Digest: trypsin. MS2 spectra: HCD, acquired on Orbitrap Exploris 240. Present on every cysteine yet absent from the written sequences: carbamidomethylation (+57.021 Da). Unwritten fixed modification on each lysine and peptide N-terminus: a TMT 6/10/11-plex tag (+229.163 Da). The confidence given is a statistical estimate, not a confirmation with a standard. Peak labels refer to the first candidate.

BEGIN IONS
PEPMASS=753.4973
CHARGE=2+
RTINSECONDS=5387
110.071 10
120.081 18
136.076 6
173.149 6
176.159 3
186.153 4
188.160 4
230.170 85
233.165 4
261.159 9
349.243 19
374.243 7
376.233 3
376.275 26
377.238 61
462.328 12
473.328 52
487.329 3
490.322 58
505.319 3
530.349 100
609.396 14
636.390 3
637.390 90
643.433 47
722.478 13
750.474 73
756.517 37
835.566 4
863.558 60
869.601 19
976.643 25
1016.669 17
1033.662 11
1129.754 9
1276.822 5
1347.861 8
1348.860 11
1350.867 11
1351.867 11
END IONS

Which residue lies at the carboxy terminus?
Lysine, i.e. K.

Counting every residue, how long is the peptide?
It has 9 residues.

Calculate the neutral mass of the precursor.
1504.980 Da; that is (m/z − 1.00728) times 2.

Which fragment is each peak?
376.275 y1 +K, 473.328 y2 +P, 530.349 y3 +G, 643.433 y4 +L, 756.517 y5 +L, 869.601 y6 +I, 1016.669 y7 +F, 1129.754 y8 +L, 377.238 b1 +F, 490.322 b2 +L, 637.390 b3 +F, 750.474 b4 +I, 863.558 b5 +L, 976.643 b6 +L, 1033.662 b7 +G, 349.243 a1, 462.328 a2, 609.396 a3, 722.478 a4, 835.566 a5, 233.165 LF-CO internal, 261.159 LF internal, 374.243 LFI internal, 487.329 LFIL internal, 120.081 imm. F, 230.170 tag ion

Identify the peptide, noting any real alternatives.
FLFILLGPK (prob. 99%)

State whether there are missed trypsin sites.
Missed sites: 0.

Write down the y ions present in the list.
y1, y2, y3, y4, y5, y6, y7 and y8.